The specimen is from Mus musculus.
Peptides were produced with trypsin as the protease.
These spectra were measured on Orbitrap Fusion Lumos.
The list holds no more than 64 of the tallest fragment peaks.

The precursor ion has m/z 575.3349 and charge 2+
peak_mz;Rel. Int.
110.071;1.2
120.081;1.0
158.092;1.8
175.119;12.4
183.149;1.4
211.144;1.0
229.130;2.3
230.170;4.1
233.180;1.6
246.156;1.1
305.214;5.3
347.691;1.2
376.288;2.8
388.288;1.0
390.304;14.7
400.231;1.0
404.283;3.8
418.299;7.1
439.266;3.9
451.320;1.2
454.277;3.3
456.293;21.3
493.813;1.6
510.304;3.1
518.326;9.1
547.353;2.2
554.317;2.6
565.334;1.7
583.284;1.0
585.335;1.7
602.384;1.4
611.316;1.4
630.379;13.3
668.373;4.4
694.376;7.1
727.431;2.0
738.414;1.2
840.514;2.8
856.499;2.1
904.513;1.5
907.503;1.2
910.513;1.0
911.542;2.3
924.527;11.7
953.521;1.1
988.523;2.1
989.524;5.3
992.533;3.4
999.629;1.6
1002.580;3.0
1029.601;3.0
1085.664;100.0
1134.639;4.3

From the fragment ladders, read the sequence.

The uncharged mass of the precursor at m/z 575.3349 (2+) is 1148.655 Da.

For the y series, read from the C-terminus and start from water plus a proton (19.018):
y1 175.119: +156.101 = R
y2 246.156: +71.037 = A
y4 456.293: +210.137 = a gap consistent with L/I + P
y5 585.335: +129.042 = E
End of the y ladder to MH+: 564.33 = a gap consistent with L/I + M(+15.99), or P + Y, after taking off the terminal +304.21

Starting from a proton (1.007), the b series reads from the N-terminus:
b1 418.299: +417.292 = L/I with the terminal +304.21
b2 565.334: +147.035 = M(+15.99)
b3 694.376: +129.042 = E
b5 904.513: +210.137 = a gap consistent with L/I + P
From the final b ion to the whole peptide (MH+ minus water): 227.14 = a gap consistent with A + R, or L/I + N, or Q + V

Sequence with mass gaps: (+304.21)-LM(+15.99)E(210.137 Da)AR. Any L could be I.

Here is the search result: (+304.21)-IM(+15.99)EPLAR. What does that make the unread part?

210.137 = PL (calculated 210.137)
Peptide mass: 1148.655 Da (calculated).

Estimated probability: 99%
Assignments:
158.092 → y1-NH3
175.119 → y1
229.130 → y2-NH3
246.156 → y2
305.214 → cleaved tag
390.304 → a1
418.299 → b1
439.266 → y4-NH3
456.293 → y4
565.334 → b2
585.335 → y5
630.379 → b3-CH4SO
668.373 → y6-CH4SO
694.376 → b3
727.431 → b4-CH4SO
840.514 → b5-CH4SO
904.513 → b5